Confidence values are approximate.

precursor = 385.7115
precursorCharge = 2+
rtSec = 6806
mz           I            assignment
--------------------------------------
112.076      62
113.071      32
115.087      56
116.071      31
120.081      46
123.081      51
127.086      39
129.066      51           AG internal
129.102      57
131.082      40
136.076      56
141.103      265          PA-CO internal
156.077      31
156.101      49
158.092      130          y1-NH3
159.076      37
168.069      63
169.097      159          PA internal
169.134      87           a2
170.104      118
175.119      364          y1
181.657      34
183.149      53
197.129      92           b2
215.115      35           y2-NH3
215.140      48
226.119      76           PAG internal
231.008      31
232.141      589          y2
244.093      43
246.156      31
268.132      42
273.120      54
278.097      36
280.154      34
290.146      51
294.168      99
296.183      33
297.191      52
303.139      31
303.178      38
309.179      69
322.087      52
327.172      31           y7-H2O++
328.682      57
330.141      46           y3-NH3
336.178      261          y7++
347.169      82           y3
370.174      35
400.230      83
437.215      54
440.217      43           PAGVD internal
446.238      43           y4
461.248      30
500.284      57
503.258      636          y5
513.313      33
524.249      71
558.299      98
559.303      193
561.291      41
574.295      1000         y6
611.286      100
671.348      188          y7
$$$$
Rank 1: VPAGVDGR (confident, 99%)
Modified residues: none
Molecular formula: C32H55N11O11
Precursor error: +0.3 ppm
Share of listed intensity explained: 63%
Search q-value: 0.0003
Protein match: Conserved protein (Rv0831c, O53842)
Residues: 139-146
Species: Mycobacterium tuberculosis
Neutral mass: 769.408 Da

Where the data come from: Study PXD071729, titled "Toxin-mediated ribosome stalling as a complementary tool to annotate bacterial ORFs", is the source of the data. Organism(s): Mycobacterium tuberculosis H37Rv. Cleavage enzyme: trypsin. Spectrometer: Orbitrap Eclipse.